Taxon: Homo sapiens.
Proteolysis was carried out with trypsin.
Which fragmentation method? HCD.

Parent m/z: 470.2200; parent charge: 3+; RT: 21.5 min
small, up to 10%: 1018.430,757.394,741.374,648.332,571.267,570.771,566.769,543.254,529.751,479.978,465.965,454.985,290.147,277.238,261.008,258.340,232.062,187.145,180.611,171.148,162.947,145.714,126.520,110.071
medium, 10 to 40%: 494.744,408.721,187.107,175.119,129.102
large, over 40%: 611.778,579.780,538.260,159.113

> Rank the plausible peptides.
SVM(ox)SGDQLREDR (almost certain)

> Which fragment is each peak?
579.78: y10-CH4SO++; 159.11: a2+; 611.78: y10++; 538.26: y9++; 408.72: y6++; 175.12: y1+; 494.74: y8++; 187.11: b2+; 529.75: y9-NH3++; 290.15: y2+